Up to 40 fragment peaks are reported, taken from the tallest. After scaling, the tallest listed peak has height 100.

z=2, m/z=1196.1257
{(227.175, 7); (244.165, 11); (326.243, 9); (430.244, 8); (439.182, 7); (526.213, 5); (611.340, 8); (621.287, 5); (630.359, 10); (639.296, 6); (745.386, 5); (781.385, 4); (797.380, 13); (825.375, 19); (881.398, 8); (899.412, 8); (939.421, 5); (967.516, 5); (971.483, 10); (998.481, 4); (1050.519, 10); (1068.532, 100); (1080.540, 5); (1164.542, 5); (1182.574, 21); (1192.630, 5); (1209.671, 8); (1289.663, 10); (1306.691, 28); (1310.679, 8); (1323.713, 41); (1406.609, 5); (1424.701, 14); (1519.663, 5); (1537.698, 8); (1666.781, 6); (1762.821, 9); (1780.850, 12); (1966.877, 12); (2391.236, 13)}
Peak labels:
y2+ +PK	244.165
y3+ +W	430.244
y5+ +SL	630.359
y6+ +D	745.386
y8+ +PE	971.483
y9+ +P	1068.532
y10+ +N	1182.574
y11+ +K	1310.679
y12+ +N	1424.701
y15+ +NNQ	1780.850
b2+ +LL	227.175
b3+ +V	326.243
b10+	1209.671
b11+ +N	1323.713
y9-H2O+	1050.519
b11-NH3+	1306.691
p+	2391.236
int PPED	439.182
int PPEDS	526.213
int PPEDSL	639.296
Proposed peptides:
1) LLVVWNNQNKNPPEDSLWPK - 99%
PTMs: none
Elemental formula: C110H167N29O31
Monoisotopic mass: 2390.2383 Da
Mass error: -0.6 ppm
Intensity explained: 69%
Cleavages seen: 12 of 19
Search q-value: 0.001
Protein: Exostosin-2 (EXT2, Q93063)
Organism: Homo sapiens
Measured neutral mass: 2390.237 Da
Order not shown by the fragments: V4-W5, N6-Q8, P13-E14, S16-L17, P19-K20

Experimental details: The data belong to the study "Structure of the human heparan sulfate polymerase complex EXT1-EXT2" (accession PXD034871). Sample organism: Homo sapiens. Sample conditions: strain: FreeStyle 293-F; material: purified recombinant protein complex (EXT1-EXT2); genotype: co-expression of N-terminally truncated EXT1 and EXT2 (His-tagged, secreted); extract: in-gel trypsin digest. The proteins had been digested by trypsin. The experiment used Q Exactive as its mass spectrometer.